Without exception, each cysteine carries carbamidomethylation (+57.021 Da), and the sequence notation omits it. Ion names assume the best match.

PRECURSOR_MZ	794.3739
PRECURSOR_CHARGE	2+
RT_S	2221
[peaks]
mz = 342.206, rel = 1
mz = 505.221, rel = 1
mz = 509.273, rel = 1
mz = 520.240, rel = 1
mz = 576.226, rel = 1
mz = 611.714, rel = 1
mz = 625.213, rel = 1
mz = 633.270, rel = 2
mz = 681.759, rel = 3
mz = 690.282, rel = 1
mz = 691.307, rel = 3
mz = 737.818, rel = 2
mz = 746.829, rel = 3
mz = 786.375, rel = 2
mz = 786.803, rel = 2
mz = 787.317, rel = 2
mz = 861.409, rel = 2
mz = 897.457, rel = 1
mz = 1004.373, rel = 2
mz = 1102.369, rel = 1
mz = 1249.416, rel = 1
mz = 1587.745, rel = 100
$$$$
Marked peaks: 1587.745 parent; 691.307 y5; 861.409 y7; 897.457 b7; 505.221 y4
Ranking:
1. KIY(+79.97)ELAVWDENK | 90%
Modifications: phosphorylation on Y3
Chemical formula: C70H107N16O24P
Calculated mass: 1586.7382 Da
Bond coverage: 3 of 11
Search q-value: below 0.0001
Protein match: Zinc finger protein 318 (ZNF318, Q5VUA4)
Location: 1952-1963
Measured neutral mass: 1586.733 Da

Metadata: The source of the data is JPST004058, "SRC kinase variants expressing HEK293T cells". Species of origin: Homo sapiens. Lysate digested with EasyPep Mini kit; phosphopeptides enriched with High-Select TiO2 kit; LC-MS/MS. Experimental condition: strain: HEK293T; material: cell lysate; extract: TiO2 phosphopeptide enrichment. enzyme=trypsin.